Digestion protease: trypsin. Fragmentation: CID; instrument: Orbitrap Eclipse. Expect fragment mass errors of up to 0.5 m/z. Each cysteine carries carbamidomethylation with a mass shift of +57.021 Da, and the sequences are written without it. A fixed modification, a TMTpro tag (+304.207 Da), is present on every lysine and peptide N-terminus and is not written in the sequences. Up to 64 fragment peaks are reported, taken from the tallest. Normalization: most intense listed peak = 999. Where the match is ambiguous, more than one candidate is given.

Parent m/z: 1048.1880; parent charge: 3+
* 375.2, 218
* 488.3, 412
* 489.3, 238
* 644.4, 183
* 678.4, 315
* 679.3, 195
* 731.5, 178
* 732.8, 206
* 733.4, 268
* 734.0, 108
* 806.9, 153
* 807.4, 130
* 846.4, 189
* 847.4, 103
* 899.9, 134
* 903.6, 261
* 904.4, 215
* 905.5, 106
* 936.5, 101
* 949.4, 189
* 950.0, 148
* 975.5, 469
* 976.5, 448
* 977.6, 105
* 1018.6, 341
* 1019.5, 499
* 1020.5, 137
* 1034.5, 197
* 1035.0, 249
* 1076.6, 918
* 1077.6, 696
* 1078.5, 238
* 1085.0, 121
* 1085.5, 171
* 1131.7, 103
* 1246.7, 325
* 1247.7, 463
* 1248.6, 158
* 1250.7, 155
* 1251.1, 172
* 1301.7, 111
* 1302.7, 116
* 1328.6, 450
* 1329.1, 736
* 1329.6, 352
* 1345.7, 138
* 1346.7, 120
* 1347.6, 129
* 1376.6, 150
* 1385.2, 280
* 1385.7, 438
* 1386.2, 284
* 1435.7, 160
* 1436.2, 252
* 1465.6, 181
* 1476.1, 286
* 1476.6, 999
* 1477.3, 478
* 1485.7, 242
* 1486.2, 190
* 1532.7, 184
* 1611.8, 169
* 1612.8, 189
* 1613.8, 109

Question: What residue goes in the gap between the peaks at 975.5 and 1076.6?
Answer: With a residue mass of 101.0, threonine (T) matches the gap of 101.1.

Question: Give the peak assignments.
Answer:
y3 +TVR 375.2
y4 +L 488.3
y6 +GV 644.4
y7 +S 731.5
y9 +GD 903.6
y10 +D 1018.6
y11 +I 1131.7
y12 +D 1246.7
y13 +V 1345.7
y20++ 1085.0
b4 678.4
b7 +PAE 975.5
b8 +T 1076.6
b10 +PQ 1301.7
b12 +YF 1611.8
b14++ +GE 899.9
b23++ 1328.6
b25++ +LT 1435.7
y8 or b6 846.4
b8 isotope 1077.6
y13 isotope 1346.7
b12 isotope 1612.8

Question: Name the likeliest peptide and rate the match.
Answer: ANTSPAETPQYFGEVDIDGDSGVLTVR
Confidence in the match: near certain

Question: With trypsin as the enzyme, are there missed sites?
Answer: Missed sites: 0.

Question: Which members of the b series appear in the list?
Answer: b4, b7, b8, b10, b12, b14, b23 and b25.